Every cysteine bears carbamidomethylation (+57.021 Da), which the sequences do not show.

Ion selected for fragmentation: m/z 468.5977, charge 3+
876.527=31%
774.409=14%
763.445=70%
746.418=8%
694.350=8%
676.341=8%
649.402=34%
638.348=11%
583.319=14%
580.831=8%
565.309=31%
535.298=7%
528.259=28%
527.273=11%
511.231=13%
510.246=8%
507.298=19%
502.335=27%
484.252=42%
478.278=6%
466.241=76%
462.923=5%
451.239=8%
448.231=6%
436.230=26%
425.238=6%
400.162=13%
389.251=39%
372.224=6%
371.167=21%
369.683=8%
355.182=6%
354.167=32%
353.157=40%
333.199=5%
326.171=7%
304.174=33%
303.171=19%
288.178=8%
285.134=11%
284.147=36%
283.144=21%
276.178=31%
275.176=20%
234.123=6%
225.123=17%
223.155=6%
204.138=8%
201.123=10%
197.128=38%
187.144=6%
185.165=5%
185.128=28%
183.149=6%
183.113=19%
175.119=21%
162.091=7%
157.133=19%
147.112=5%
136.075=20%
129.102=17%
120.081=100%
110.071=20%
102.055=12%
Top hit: KN[Deamidated]FHINFITLR
Probability: 99%
PTMs: deamidation on N2
Elemental formula: C66H102N18O16
Calculated mass: 1402.7721 Da
Precursor error: -0.6 ppm
Matched intensity: 38%
Bond coverage: 9 of 10
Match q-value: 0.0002
Species: Pisum sativum
Precursor neutral mass: 1402.771 Da
Peaks accounted for: 110.071: imm(H) | 120.081: imm(F) | 175.119: y(1) | 369.683: b(6)-NH3^2 | 372.224: y(3)-NH3 | 389.251: y(3) | 400.162: internal-N[Deamidated]FH | 462.923: parent-NH3^3 | 502.335: y(4) | 507.298: y(8)^2 | 510.246: b(4)-H2O | 511.231: b(4)-NH3 | 528.259: b(4) | 580.831: y(9)^2 | 638.348: y(10)^2 | 649.402: y(5) | 746.418: y(6)-NH3 | 763.445: y(6) | 876.527: y(7)

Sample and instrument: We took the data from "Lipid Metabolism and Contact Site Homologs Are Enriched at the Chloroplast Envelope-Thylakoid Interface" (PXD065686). Sample origin: Lathyrus oleraceus. Experimental condition: material: chloroplast membrane fraction; extract: sucrose gradient membrane fraction, in-gel tryptic digest. Enzyme used for proteolysis: trypsin. The spectra were recorded on Orbitrap Eclipse.